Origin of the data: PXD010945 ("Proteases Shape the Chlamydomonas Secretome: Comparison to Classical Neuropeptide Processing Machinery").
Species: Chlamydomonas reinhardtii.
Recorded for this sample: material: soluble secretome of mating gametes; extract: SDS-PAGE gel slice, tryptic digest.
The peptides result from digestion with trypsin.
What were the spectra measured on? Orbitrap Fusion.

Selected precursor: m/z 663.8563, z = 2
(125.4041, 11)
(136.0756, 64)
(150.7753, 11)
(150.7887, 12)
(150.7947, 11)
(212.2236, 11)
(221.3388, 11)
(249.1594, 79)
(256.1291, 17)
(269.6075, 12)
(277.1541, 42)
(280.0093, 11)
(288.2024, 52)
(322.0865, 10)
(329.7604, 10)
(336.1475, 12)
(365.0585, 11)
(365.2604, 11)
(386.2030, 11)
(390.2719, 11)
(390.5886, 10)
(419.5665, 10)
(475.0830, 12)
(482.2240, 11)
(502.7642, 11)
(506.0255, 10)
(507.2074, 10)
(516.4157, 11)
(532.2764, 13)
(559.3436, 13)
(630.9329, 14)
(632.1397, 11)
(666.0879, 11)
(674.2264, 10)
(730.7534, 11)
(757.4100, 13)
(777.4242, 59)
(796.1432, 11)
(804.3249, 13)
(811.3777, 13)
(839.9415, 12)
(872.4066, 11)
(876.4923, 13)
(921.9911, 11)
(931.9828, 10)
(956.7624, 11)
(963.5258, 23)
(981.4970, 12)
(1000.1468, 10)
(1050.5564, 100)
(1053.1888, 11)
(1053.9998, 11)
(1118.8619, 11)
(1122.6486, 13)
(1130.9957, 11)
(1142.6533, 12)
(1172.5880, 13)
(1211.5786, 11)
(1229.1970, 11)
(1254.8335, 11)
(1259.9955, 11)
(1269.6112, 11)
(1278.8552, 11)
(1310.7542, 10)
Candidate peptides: {"YLSSVLFNDLR": "very strong"}
Mods: none
Chemical formula: C61H95N15O18
Monoisotopic mass: 1325.6980 Da
Precursor error: +0.1 ppm
Backbone bonds with an ion: 5 of 10
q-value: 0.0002
Protein match: Cysteine synthase (CHLRE_03g172850v5, A0A2K3DX63)
Residues: 361-371
Species: Chlamydomonas reinhardtii
Precursor neutral mass: 1325.698 Da
Order not shown by the fragments: Y1-L2, L6-D9, L10-R11
Peak identities: [(136.0756, "immonium Y"), (249.1594, "a2"), (277.1541, "b2"), (288.2024, "y2"), (386.2030, "y3-NH3"), (532.2764, "b5-H2O"), (777.4242, "y6"), (876.4923, "y7"), (963.5258, "y8"), (1050.5564, "y9")]